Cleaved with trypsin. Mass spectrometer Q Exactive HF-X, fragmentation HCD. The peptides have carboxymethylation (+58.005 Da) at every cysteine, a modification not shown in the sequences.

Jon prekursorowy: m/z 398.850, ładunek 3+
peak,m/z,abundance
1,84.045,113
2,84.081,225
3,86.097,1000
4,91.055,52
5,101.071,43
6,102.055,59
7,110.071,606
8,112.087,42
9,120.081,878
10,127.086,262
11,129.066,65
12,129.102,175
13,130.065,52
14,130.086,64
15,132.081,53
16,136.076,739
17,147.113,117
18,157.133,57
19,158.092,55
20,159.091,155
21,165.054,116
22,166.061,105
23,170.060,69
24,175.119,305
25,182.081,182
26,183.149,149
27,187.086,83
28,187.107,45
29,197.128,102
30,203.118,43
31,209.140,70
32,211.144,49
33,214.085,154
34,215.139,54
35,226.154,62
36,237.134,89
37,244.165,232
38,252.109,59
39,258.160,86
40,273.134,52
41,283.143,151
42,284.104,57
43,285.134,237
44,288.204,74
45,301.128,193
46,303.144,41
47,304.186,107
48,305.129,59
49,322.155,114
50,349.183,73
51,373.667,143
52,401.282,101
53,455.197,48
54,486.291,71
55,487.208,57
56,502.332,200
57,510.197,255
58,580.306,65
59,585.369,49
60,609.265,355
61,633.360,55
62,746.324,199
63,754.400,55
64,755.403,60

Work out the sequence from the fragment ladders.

Charge 3+ and m/z 398.850 put the neutral mass of the precursor at 1193.528 Da.

y series, C-terminal residue first, counted from water plus a proton (19.018):
y1 175.119: +156.101 = R
y3 349.183: +174.064 = maybe S + S
y4 510.197: +161.014 = C(+58.01)
y5 609.265: +99.068 = V
y6 746.324: +137.059 = H
Difference between MH+ and the last y ion: 448.21 = residues left unassigned

Result: [gap 448.21]HVC[gap 174.064]R, incomplete where a mass is shown.

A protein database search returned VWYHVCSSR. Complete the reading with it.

The gap of 448.21 is VWY, calculated 448.211.
The gap of 174.064 is SS, calculated 174.064.
Calculated mass 1193.529 Da; observed 1193.528 Da.

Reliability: high, 99%
Assignments: 110.071 = imm(H), 112.087 = imm(R-NH3), 136.076 = imm(Y), 158.092 = y1-NH3, 159.091 = imm(W), 175.119 = y1, 258.160 = a2, 349.183 = y3, 373.667 = y6²⁺, 455.197 = y7²⁺, 487.208 = internal WYH, 510.197 = y4, 609.265 = y5, 746.324 = y6